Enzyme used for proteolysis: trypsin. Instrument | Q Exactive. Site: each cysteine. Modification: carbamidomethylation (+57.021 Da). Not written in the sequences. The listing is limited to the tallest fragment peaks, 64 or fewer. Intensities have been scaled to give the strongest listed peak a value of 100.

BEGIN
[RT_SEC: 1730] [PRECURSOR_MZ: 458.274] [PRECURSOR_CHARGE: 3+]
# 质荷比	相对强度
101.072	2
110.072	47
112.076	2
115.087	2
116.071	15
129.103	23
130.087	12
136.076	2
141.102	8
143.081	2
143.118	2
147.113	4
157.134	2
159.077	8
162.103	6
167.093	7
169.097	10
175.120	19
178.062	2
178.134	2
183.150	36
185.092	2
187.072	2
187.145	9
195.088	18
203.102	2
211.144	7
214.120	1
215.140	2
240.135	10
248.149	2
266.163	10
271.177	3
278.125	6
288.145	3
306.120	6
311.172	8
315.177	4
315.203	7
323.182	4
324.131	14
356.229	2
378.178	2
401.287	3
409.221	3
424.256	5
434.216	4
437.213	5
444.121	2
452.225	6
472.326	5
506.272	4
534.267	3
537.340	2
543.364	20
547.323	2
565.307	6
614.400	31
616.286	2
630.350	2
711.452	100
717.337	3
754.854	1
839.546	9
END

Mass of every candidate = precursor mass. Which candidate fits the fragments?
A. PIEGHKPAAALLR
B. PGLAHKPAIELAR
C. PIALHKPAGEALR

A = PIEGHKPAAALLR. Matched b and y ions per candidate: 10 for A, 1 for B and 2 for C.

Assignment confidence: near certain
Peak assignments: {"y7": 711.452, "Imm-H": 110.072, "a2": 183.150, "y6": 614.400, "y5": 543.364, "y1": 175.120, "GH internal": 195.088, "EGH internal": 324.131, "HK internal": 266.163, "PAA internal": 240.135, "PA internal": 169.097, "y8": 839.546, "PA-CO internal": 141.102, "PAAA internal": 311.172, "EG-CO internal": 159.077, "b2": 211.144, "GH-CO internal": 167.093, "EGH-H2O internal": 306.120, "EGHK internal": 452.225, "IEGH internal": 437.213, "y4": 472.326, "PAAAL internal": 424.256, "a5": 506.272, "GHK internal": 323.182, "y2-NH3": 271.177, "y3": 401.287, "b5": 534.267, "y7++": 356.229, "AA-CO internal": 115.087, "EG internal": 187.072, "AA internal": 143.081, "PAAALL internal": 537.340, "AAA internal": 214.120}